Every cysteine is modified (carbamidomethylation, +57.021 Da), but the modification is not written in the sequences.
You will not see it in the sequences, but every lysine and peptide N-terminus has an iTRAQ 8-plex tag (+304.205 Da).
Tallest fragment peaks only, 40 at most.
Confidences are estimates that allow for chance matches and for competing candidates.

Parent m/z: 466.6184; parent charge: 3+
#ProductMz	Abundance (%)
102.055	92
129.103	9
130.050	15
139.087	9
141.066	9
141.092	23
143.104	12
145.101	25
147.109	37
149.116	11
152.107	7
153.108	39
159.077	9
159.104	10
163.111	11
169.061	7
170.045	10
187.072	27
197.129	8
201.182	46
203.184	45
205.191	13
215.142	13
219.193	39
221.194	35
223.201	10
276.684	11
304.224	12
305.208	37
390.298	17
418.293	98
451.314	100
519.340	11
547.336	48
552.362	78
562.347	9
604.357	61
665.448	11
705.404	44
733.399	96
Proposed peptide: LEGELTK
Confidence: confident, 99%
Molecular formula: C48[13C]14H108N14[15N]2O19
Calculated monoisotopic mass: 1396.8387 Da
Precursor error: -3.8 ppm
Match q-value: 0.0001
Observed mass: 1396.833 Da
Ion assignments:
102.055	imm E
159.077	internal-EG-CO
169.061	internal-EG-H2O
187.072	internal-EG
276.684	y_2++
305.208	intact tag
390.298	a_1
418.293	b_1
451.314	y_1
519.340	a_2
547.336	b_2
552.362	y_2
604.357	b_3
665.448	y_3
705.404	a_4
733.399	b_4

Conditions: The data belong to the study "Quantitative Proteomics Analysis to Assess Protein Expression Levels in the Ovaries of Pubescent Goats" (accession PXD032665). The biological source of the sample is Capra hircus. Recorded for this sample: strain: Anhui white goat; material: ovary; itraq mix: prepubertal and pubertal ovaries. Proteins were subjected to digestion with trypsin. These spectra were measured on Q Exactive HF.